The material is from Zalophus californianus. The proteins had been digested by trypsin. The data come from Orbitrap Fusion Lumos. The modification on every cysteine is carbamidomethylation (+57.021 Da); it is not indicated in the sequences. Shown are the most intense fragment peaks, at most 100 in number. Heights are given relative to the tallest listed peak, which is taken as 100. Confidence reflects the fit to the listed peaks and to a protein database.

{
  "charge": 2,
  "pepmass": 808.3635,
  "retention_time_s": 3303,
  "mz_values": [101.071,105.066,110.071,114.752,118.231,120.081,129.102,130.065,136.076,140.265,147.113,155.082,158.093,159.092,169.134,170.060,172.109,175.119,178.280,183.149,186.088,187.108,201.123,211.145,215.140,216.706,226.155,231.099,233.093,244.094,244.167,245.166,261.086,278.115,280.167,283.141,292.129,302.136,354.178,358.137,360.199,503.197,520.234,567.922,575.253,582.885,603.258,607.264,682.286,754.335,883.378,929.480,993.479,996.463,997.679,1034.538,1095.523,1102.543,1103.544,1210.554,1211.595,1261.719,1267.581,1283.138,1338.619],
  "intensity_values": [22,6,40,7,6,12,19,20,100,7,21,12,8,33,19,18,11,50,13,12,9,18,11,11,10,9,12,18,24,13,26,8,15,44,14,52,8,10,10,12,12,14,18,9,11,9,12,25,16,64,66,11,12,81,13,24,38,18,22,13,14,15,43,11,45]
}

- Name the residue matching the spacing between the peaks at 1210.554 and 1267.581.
  The gap comes to 57.027. The residue that fits is glycine (G), residue mass 57.021.

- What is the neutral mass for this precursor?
  1614.712 Da, where the mass equals 2 times (m/z − 1.00728).

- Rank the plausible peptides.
  YNAGDVLEFSCGQR [almost certain]

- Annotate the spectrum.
  136.076: Y immonium, 996.463: y8, 883.378: y7, 754.335: y6, 175.119: y1, 1338.619: y12, 278.115: b2, 1267.581: y11, 1095.523: y9, 607.264: y5, 101.071: Q immonium, 520.234: y4, 261.086: b2-NH3, 503.197: b5-H2O, 1210.554: y10, 244.094: int(AGD), 360.199: y3, 358.137: int(NAGD), 120.081: F immonium, 186.088: int(NA), 158.093: y1-NH3

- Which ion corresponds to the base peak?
  That peak, m/z 136.076, is Y immonium: the immonium ion of tyrosine.